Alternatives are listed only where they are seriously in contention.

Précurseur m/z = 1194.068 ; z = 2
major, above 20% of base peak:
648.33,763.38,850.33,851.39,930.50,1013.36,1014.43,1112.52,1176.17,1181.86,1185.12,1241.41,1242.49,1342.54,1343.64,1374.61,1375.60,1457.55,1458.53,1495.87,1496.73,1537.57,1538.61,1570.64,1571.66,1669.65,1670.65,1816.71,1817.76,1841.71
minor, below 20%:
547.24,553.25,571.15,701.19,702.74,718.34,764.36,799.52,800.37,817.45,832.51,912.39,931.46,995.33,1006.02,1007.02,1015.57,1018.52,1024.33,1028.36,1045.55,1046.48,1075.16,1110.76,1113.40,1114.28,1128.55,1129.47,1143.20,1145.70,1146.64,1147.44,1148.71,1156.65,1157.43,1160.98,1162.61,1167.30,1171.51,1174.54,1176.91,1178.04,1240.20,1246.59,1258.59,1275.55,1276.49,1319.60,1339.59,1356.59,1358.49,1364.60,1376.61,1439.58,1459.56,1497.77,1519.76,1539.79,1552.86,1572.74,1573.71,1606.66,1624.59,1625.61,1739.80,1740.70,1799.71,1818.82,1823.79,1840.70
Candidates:
#1 EDINVFVLDTEVYSN[Deamidated]TGGQASK (very strong, 99%)
Mods: deamidation on N15
Theoretical neutral mass: 2386.1176 Da
Share of listed intensity explained: 71%
Bond coverage: 12 of 21
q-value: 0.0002
Protein: Pyruvate:ferredoxin oxidoreductase (nifJ, A0AAC9W427)
Residues: 988-1009
Protein's organism: Eubacterium limosum
Order not fixed by the main ion series: E1-V5, G17-K22
Assignments: 547.24 (y6), 553.25 (b5-H2O), 571.15 (b5), 648.33 (y7), 701.19 (b6-NH3), 718.34 (b6), 763.38 (y8), 764.36 (y8 13C), 800.37 (b7-NH3), 817.45 (b7), 850.33 (y9), 851.39 (y9 13C), 912.39 (b8-H2O), 930.50 (b8), 931.46 (b8 13C), 995.33 (y10-H2O), 1013.36 (y10), 1014.43 (y10 13C), 1028.36 (b9-NH3), 1045.55 (b9), 1046.48 (b9 13C), 1112.52 (y11), 1113.40 (y11 13C), 1128.55 (b10-H2O), 1146.64 (b10), 1185.12 (precursor-H2O 2+), 1241.41 (y12), 1242.49 (y12 13C), 1258.59 (b11-NH3), 1275.55 (b11), 1342.54 (y13), 1343.64 (y13 13C), 1356.59 (b12-H2O), 1374.61 (b12), 1375.60 (b12 13C), 1439.58 (y14-H2O), 1457.55 (y14), 1458.53 (y14 13C), 1519.76 (b13-H2O), 1537.57 (b13), 1538.61 (b13 13C), 1570.64 (y15), 1571.66 (y15 13C), 1606.66 (b14-H2O), 1624.59 (b14), 1625.61 (b14 13C), 1669.65 (y16), 1670.65 (y16 13C), 1739.80 (b15), 1799.71 (y17-NH3), 1816.71 (y17), 1817.76 (y17 13C), 1823.79 (b16-NH3), 1840.70 (b16), 1841.71 (b16 13C)

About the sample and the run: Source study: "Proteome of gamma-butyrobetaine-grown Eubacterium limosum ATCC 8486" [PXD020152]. Sample species: Eubacterium limosum. Conditions of this sample: strain: ATCC 8486; genome: CP019962.1; material: cells; treatment: gamma-butyrobetaine as growth substrate; dose: 50 mM; medium: defined anaerobic low salt medium. The digestion used trypsin. Acquired on Orbitrap Fusion. The fragment scans are low resolution (about ±0.5 m/z).